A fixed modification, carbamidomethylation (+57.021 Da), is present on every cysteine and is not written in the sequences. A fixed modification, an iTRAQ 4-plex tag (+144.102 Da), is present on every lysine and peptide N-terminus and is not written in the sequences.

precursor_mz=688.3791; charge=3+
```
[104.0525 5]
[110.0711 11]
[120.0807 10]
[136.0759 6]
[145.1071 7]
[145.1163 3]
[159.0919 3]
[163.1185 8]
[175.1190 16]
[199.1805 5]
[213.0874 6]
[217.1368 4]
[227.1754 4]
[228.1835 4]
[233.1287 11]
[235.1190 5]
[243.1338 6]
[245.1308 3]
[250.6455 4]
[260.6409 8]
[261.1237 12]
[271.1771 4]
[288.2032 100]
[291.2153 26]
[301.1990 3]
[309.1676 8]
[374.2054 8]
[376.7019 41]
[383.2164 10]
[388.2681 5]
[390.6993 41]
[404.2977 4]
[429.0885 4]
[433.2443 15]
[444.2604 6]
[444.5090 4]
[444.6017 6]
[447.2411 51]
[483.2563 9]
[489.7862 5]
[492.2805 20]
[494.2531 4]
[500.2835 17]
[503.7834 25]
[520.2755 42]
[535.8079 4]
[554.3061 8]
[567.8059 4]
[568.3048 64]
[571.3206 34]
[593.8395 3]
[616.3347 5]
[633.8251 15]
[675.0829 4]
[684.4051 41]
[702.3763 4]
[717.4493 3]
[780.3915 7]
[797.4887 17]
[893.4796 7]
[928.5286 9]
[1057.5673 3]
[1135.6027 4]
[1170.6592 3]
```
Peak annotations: 175.12 (y1), 288.20 (y2), 500.28 (y4), 250.65 (y4²⁺), 571.32 (y5), 684.41 (y6), 797.49 (y7), 928.53 (y8), 1057.57 (y9), 1170.66 (y10), 383.22 (b2), 520.28 (b3), 260.64 (b3²⁺), 309.17 (b4²⁺), 780.39 (b5), 390.70 (b5²⁺), 893.48 (b6), 447.24 (b6²⁺), 503.78 (b7²⁺), 1135.60 (b8), 568.30 (b8²⁺), 633.83 (b9²⁺), 271.18 (y2-NH3), 483.26 (y4-NH3), 492.28 (a3), 199.18 (internal LL-CO), 213.09 (internal PD), 217.14 (internal ML-CO), 227.18 (internal LL), 233.13 (internal PY-CO), 235.12 (internal HP), 243.13 (internal LE), 245.13 (internal ML), 261.12 (internal PY), 374.21 (internal PYL), 616.33 (internal PYLLE), 104.05 (immonium M), 110.07 (immonium H), 136.08 (immonium Y), 145.11 (whole tag)
Likeliest peptide: THHPYLLEMLLAPDIR (confidence 99%)
Modified residues: only the fixed ones
Elemental formula: C92[13C]3H151N24[15N]O24S
Monoisotopic mass: 2062.1156 Da
Explained intensity: 79%
Bonds covered: 13 of 15
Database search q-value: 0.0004
Neutral mass: 2062.115 Da

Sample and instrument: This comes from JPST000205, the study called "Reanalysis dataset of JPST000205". Sampled organism(s): Homo sapiens. The sample: strain: HCT116; material: cells; health: colorectal cancer; itraq mix: metastatic clone (116, 117) vs non-metastatic parent clone (114, 115). Enzyme used for proteolysis: trypsin. Instrument for these spectra: LTQ Orbitrap Velos.